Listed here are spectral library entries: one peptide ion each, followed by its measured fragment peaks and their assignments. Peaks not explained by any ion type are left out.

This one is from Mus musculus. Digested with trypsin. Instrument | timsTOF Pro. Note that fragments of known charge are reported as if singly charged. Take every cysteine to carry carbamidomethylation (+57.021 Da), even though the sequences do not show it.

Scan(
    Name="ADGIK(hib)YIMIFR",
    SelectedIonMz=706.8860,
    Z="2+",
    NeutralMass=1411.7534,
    mz=[435.269, 528.802, 553.305, 566.310, 571.305, 679.394, 734.369, 842.460, 847.452, 978.487, 1056.593, 1169.675, 1226.699],
    intensity=[72, 174, 83, 328, 88, 424, 143, 999, 52, 44, 502, 45, 56],
    ion=["y3+", "y7++", "b5-H2O+", "y4+", "b5+", "y5+", "b6+", "y6+", "b7+", "b8+", "y7+", "y8+", "y9+"]
)
How sure: probable, 90%

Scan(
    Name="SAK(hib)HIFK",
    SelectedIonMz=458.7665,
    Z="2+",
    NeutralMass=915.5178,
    mz=[294.181, 373.207, 379.732, 482.272, 510.267, 544.327, 595.356, 623.351, 758.456, 770.420, 829.494, 916.527],
    intensity=[20, 25, 42, 17, 42, 72, 17, 96, 124, 108, 54, 999],
    ion=["y2+", "b3+", "y5++", "a4+", "b4+", "y4+", "a5+", "b5+", "y5+", "b6+", "y6+", "parent+"]
)
How sure: probable, 90%